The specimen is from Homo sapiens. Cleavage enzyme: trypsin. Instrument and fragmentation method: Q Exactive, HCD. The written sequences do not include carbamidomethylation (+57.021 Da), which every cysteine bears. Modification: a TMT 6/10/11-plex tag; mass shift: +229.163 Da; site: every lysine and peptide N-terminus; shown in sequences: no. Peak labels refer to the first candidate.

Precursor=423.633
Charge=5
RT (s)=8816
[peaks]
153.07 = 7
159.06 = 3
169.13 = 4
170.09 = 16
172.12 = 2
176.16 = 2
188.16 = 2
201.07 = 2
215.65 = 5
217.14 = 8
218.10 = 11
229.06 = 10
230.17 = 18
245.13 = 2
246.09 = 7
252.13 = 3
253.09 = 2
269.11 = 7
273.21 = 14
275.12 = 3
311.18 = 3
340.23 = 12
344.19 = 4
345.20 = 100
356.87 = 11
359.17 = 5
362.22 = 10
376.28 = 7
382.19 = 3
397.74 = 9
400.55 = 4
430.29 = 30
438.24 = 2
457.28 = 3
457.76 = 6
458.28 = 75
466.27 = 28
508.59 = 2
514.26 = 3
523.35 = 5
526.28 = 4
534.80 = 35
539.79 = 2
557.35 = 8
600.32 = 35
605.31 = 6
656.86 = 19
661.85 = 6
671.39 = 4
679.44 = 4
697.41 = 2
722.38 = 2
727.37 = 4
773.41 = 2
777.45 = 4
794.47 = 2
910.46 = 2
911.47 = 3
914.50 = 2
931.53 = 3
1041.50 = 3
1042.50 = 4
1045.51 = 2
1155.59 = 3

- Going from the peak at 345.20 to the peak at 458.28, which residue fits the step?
  Taking the difference yields 113.08, in agreement with leucine or isoleucine (L/I), residue mass 113.08.

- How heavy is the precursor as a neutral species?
  Neutral mass: 2113.129 Da; formula: (m/z − 1.00728) × 5.

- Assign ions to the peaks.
  y1 at 376.28, y2 at 523.35, y3 at 679.44, y3++ at 340.23, y4 at 794.47, y4++ at 397.74, y5 at 931.53, y5++ at 466.27, y5+++ at 311.18, y6++ at 534.80, y6+++ at 356.87, y7++ at 600.32, y7+++ at 400.55, y8++ at 656.86, y8+++ at 438.24, y9++ at 722.38, b1 at 345.20, b2 at 458.28, b3 at 557.35, b4 at 671.39, y4-NH3 at 777.45, y5-NH3 at 914.50, y5-NH3++ at 457.76, y6-NH3++ at 526.28, a2 at 430.29, internal ML-CO at 217.14, internal NM-CO at 218.10, internal ML at 245.13, internal NM at 246.09, internal HD at 253.09, internal MH at 269.11, internal HH at 275.12, internal NML at 359.17, internal LMH at 382.19, whole tag at 230.17

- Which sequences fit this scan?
  DIVNMLMHHDRFK (99%)